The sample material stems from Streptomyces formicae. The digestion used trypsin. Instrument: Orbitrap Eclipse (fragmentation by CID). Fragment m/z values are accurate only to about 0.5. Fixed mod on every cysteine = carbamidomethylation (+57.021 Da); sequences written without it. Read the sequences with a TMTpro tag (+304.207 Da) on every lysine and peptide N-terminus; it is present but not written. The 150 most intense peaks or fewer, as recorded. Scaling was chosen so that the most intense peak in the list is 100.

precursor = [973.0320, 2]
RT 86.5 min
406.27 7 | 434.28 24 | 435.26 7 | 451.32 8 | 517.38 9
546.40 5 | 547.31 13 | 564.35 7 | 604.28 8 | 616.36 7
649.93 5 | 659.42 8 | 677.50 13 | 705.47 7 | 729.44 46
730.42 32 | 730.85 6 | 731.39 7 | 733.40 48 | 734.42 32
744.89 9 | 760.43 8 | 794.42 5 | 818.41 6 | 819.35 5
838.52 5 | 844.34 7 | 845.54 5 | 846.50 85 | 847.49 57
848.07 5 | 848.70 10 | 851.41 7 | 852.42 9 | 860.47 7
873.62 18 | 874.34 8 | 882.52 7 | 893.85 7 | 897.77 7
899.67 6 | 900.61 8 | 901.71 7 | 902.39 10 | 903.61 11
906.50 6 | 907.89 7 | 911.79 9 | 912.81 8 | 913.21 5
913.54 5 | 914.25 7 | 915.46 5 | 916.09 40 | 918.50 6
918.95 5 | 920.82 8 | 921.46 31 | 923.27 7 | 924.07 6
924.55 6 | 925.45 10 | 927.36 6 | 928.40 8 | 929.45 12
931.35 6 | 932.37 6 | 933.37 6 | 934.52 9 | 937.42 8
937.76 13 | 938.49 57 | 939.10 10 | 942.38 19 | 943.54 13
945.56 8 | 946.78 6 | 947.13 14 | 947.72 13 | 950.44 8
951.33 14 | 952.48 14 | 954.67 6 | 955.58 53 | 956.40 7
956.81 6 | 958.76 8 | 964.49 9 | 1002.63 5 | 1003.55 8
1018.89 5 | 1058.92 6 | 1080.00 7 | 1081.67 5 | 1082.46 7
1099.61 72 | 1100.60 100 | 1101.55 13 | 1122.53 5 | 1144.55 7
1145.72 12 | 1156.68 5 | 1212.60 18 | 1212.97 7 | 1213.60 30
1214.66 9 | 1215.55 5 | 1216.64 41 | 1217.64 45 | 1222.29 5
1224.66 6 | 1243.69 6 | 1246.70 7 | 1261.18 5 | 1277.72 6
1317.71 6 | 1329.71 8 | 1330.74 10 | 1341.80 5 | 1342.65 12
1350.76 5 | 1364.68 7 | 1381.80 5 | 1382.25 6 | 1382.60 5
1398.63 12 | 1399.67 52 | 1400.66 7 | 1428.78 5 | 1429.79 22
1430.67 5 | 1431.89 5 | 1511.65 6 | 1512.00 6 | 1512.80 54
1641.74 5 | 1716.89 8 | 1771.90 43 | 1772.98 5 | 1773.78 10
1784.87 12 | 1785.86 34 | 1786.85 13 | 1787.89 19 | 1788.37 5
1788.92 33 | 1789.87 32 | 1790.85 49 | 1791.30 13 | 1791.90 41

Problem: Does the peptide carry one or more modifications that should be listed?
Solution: Negative.

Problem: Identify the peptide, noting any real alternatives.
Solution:
1. ELGELPGTDLVGGLDR: confident

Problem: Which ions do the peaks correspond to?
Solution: a1 = 406.27, b1 = 434.28, b1 isotope = 435.26, y5 = 517.38, b2 = 547.31, b3 = 604.28, y6 = 616.36, a4 = 705.47, y7 = 729.44, b4 = 733.40, a5 = 818.41, b5 = 846.50, b5 isotope = 847.49, b6-H2O = 925.45, b6 = 943.54, y9 = 945.56, y11 = 1099.61, y12 = 1212.60, b9 = 1216.64, b10 = 1329.71, y13 = 1341.80, y14-NH3 = 1381.80, y14 = 1398.63, b11 = 1428.78

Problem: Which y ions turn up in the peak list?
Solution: y5, y6, y7, y9, y11, y12, y13 and y14.